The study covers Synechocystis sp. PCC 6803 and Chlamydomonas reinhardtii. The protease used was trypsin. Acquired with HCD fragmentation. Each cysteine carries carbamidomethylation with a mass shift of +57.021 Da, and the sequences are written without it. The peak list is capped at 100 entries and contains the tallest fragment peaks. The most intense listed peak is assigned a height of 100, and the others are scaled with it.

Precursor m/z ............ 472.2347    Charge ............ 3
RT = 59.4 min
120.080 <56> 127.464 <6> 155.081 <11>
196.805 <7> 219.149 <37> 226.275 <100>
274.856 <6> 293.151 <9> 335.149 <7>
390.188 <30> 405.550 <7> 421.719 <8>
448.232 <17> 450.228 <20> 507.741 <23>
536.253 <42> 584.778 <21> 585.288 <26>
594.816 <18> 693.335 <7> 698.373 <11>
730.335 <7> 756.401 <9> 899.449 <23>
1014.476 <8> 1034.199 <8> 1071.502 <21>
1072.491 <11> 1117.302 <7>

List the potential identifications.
{"FVPGN[+0.9840]GGSLHLCR": "99%"}

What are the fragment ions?
imm F = 120.080, y10²⁺ = 536.253, a2 = 219.149, y11³⁺ = 390.188, y4 = 585.288, y9²⁺ = 507.741, y8 = 899.449, y10 = 1071.502, y11²⁺ = 584.778, y8²⁺ = 450.228, y3 = 448.232, internal PG = 155.081, y5 = 698.373, y4²⁺ = 293.151, y9 = 1014.476, y7²⁺ = 421.719, y2 = 335.149